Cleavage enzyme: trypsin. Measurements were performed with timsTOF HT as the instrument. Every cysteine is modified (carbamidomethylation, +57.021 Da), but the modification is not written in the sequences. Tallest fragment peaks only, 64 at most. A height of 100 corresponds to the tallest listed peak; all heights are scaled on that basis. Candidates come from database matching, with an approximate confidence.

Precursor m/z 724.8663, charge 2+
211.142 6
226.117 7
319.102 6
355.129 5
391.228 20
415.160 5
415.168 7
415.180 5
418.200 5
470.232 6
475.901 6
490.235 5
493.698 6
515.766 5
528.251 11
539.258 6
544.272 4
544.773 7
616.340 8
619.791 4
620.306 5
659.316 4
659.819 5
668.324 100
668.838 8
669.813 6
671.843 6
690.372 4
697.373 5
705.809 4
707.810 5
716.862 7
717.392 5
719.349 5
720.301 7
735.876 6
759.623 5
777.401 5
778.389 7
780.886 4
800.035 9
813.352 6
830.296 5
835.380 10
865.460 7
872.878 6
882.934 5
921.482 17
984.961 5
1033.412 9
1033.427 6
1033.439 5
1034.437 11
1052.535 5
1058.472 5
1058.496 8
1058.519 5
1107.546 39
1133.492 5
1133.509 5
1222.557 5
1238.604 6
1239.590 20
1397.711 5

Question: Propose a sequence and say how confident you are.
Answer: IPMGEGFTPQPFK
Probability correct: 0.99

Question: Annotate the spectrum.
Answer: y12(2+) at 668.324, y10 at 1107.546, y3 at 391.228, y8 at 921.482, b5 at 528.251, y5 at 616.340, b10 at 1058.496, int. PQ at 226.117, y11 at 1238.604, b2 at 211.142, y6 at 717.392, y12-NH3(2+) at 659.819, y11(2+) at 619.791, y12-H2O(2+) at 659.316

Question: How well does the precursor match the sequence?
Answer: Calculation gives m/z 724.8658, hence an error of +0.7 ppm.

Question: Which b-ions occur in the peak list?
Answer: b2, b5 and b10.

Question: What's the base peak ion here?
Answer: m/z 668.324 is identified as y12(2+), representing the last 12 residues (PMGEGFTPQPFK), charge 2+.